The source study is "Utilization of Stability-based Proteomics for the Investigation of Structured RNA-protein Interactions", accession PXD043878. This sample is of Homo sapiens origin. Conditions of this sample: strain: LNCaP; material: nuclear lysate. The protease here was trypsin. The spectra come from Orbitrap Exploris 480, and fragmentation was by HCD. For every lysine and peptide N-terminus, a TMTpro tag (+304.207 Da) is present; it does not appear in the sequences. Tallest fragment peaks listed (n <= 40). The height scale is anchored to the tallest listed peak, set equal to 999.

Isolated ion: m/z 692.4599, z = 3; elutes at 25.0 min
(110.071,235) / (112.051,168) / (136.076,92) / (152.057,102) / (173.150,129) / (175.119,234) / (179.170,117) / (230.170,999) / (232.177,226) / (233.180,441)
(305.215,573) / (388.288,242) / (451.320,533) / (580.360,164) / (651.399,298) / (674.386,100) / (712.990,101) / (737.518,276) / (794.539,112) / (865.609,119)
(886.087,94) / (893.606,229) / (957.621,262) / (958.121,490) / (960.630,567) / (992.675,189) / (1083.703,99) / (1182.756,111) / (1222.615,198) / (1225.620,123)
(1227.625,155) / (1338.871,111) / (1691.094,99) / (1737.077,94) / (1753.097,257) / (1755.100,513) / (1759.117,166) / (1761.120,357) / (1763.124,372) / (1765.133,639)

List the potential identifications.
KGVVKAEK
P(correct): 0.99

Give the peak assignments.
451.320: y1; 580.360: y2; 651.399: y3; 1083.703: y4; 1338.871: y7; 737.518: b1; 794.539: b2; 893.606: b3; 992.675: b4; 712.990: b5++; 865.609: a3; 305.215: tag ion

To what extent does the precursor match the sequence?
Calculation gives m/z 692.4613, hence an error of -2.0 ppm.

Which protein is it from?
High mobility group protein B1 (HMGB1, P09429), residues 173 to 180 (other genes whose proteins hold it: 1).

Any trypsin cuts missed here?
Missed cleavage count: 2; located after K1 and K5.

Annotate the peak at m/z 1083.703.
The ion observed at m/z 1083.703 is y4. It represents the last 4 residues (KAEK), charge 1+.